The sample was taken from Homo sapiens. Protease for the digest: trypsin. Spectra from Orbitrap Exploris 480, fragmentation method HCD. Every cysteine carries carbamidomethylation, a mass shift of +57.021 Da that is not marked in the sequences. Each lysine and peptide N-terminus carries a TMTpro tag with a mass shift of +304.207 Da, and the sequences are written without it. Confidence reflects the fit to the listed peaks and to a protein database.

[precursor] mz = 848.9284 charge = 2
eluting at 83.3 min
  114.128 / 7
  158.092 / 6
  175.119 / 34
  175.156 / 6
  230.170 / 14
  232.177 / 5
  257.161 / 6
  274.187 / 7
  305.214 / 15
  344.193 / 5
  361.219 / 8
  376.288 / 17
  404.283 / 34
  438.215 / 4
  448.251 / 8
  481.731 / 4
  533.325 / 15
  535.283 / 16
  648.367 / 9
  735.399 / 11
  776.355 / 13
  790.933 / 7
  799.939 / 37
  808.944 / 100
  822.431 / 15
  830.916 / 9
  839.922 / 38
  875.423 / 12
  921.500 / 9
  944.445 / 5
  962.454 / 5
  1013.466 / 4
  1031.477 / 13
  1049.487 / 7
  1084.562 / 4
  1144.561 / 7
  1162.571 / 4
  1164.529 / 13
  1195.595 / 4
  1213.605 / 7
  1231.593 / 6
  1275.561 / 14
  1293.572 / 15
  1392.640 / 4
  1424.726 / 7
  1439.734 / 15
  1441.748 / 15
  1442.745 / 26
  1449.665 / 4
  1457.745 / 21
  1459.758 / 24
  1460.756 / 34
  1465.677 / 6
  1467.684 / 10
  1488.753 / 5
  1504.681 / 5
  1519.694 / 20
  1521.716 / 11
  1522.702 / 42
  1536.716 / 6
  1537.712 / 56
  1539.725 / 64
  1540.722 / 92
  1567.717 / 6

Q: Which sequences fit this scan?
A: VEY(ph)VSSLSSSVR, confident

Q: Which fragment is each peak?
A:
  158.09 y1-NH3+
  175.12 y1+
  257.16 y2-NH3+
  274.19 y2+
  305.21 intact tag
  344.19 y3-NH3+
  361.22 y3+
  376.29 a1+
  404.28 b1+
  448.25 y4+
  533.33 b2+
  535.28 y5+
  648.37 y6+
  735.40 y7+
  776.36 b3+
  799.94 precursor-H3PO4++
  822.43 y8+
  839.92 precursor-H2O++
  875.42 b4+
  921.50 y9+
  944.45 b5-H2O+
  962.45 b5+
  1031.48 b6-H2O+
  1049.49 b6+
  1144.56 b7-H2O+
  1162.57 b7+
  1164.53 y10+
  1231.59 b8-H2O+
  1275.56 y11-H2O+
  1293.57 y11+

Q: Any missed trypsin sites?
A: Zero.